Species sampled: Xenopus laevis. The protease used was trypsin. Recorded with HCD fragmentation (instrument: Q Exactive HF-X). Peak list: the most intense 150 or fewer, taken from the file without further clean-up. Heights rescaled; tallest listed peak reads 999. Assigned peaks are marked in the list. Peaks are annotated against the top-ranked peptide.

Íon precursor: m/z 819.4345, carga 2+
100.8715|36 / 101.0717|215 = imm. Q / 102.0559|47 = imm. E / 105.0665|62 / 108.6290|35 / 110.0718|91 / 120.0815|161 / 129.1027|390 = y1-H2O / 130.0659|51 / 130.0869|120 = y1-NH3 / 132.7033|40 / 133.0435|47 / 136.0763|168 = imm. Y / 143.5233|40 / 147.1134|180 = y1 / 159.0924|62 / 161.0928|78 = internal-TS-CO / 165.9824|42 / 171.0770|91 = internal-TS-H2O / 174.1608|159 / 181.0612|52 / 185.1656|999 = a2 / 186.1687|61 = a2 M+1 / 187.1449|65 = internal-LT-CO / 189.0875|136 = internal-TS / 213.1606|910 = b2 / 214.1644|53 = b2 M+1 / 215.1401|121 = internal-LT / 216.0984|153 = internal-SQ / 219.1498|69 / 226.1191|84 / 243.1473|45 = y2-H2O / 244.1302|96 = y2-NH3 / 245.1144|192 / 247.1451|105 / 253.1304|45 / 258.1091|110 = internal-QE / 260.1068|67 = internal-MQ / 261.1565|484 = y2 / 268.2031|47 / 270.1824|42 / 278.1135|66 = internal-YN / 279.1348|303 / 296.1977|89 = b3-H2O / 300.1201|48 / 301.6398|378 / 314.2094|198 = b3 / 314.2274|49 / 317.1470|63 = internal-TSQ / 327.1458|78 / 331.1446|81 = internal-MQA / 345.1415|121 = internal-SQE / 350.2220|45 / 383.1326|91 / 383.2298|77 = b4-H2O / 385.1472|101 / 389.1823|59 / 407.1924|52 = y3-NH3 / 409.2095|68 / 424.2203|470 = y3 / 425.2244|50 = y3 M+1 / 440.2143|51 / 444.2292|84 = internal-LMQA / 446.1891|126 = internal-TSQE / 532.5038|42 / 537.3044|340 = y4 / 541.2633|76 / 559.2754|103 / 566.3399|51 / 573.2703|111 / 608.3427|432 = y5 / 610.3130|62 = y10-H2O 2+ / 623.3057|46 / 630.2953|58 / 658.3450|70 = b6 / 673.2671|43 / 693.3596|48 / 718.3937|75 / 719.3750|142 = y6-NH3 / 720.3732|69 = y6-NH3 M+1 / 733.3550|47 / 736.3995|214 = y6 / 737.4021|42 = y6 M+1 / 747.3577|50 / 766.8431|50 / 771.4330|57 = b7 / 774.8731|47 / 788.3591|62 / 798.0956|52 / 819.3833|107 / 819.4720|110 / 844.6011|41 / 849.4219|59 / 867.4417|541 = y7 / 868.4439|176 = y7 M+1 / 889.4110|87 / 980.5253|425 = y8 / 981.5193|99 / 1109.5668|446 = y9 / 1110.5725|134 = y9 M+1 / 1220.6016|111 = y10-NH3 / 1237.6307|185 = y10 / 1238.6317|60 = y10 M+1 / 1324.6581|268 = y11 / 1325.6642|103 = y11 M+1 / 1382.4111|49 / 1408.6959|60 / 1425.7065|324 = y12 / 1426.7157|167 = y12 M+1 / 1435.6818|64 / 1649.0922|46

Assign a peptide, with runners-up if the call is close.
VLTSQELMQALYNK
Match probability: 0.99
Close rivals: none

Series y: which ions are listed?
y1, y2, y3, y4, y5, y6, y7, y8, y9, y10, y11 and y12.

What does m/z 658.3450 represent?
The ion b6 accounts for m/z 658.3450: the first 6 residues (VLTSQE), charge 1+.

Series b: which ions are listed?
b2, b3, b6 and b7.